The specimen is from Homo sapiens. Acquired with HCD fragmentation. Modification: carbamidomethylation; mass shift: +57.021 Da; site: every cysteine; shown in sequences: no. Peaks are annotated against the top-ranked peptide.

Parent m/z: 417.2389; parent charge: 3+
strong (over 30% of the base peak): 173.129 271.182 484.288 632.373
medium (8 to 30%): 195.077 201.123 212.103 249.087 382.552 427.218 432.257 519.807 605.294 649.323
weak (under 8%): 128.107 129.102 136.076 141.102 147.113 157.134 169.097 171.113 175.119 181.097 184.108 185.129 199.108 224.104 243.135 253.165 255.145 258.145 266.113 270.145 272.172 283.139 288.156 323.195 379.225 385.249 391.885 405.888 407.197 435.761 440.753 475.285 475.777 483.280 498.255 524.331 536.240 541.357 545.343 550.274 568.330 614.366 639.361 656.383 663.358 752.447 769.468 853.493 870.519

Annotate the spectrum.
175.12 = y(1) +R, 272.17 = y(2) +P, 541.36 = y(4) +IR, 271.18 = y(4) 2+, 656.38 = y(5) +D, 769.47 = y(6) +I, 870.52 = y(7) +T, 435.76 = y(7) 2+, 484.29 = y(8) 2+ +P, 323.20 = y(8) 3+, 519.81 = y(9) 2+ +A, 568.33 = y(10) 2+ +P, 379.23 = y(10) 3+, 212.10 = b(2) +NP, 283.14 = b(3) +A, 524.33 = y(4)-NH3, 639.36 = y(5)-NH3, 752.45 = y(6)-NH3, 853.49 = y(7)-NH3, 475.29 = y(8)-H2O 2+, 475.78 = y(8)-NH3 2+, 195.08 = b(2)-NH3, 266.11 = b(3)-NH3, 184.11 = a(2), 255.15 = a(3), 141.10 = internal-PA-CO, 169.10 = internal-PA, 171.11 = internal-PT-CO, 181.10 = internal-PT-H2O, 199.11 = internal-PT, 270.15 = internal-APT, 427.22 = internal-PTID

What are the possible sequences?
NPAPTIDIRPR
Est. probability: 99%